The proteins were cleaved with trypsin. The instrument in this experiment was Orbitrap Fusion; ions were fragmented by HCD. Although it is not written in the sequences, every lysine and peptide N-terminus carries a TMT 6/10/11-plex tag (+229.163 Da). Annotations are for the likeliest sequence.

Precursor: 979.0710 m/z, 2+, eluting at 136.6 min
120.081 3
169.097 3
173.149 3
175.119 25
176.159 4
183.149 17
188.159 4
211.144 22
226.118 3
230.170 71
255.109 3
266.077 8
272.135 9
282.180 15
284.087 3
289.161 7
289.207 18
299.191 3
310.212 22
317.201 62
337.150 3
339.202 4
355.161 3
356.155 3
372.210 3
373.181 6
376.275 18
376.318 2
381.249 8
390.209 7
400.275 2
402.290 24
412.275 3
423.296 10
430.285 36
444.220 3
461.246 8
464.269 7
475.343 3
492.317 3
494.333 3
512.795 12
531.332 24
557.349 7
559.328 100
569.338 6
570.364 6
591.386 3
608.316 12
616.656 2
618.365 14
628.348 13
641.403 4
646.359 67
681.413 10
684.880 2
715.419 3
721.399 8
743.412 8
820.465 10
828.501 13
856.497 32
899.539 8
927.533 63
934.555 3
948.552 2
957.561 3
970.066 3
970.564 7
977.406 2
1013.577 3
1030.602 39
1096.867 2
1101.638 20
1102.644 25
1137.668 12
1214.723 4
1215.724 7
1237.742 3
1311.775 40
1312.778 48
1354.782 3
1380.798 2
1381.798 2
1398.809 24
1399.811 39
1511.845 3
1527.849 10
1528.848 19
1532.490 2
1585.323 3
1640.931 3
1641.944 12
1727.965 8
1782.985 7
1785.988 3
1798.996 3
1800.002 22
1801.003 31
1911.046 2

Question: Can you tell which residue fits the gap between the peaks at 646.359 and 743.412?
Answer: The spacing of 97.053 matches proline (P), whose residue mass is 97.053.

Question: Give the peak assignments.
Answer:
ion	m/z
y1 +R	175.119
y2 +N	289.161
y3 +T	390.209
y4 +A	461.246
y5 +F	608.316
y6 +I	721.399
y7 +V	820.465
y9 +PI	1030.602
y10 +A	1101.638
y11 +I	1214.723
y12 +P	1311.775
y13 +S	1398.809
y14 +E	1527.849
y15 +L	1640.931
b1 +S	317.201
b2 +L	430.285
b3 +E	559.328
b4 +S	646.359
b5 +P	743.412
b6 +I	856.497
b7 +A	927.533
b9 +PI	1137.668
y2-NH3	272.135
y3-NH3	373.181
y4-NH3	444.220
y9-NH3	1013.577
y13-H2O	1380.798
b2-H2O	412.275
b4-H2O	628.348
a1	289.207
a2	402.290
a3	531.332
a4	618.365
a5	715.419
a6	828.501
a7	899.539
precursor-H2O++	970.066
AP internal	169.097
PI-CO internal	183.149
PI internal	211.144
PIA internal	282.180
PIV internal	310.212
APIV internal	381.249
PIVI internal	423.296
PIAPI internal	492.317
PIVIF internal	570.364
PIAPIV internal	591.386
PIVIFA internal	641.403
immonium F	120.081
whole tag	230.170
precursor-H2O++ M+1	970.564
y10 M+1	1102.644
y12 M+1	1312.778
y13-H2O M+1	1381.798
y13 M+1	1399.811
y14 M+1	1528.848

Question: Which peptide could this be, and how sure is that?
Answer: SLESPIAPIVIFATNR - firm

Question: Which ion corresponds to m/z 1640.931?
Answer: At m/z 1640.931 the ion is y15, which denotes the last 15 residues (LESPIAPIVIFATNR), charge 1+.

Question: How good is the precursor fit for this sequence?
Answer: The calculated value is m/z 979.0696, and the resulting error is +1.4 ppm.

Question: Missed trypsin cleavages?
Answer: None present.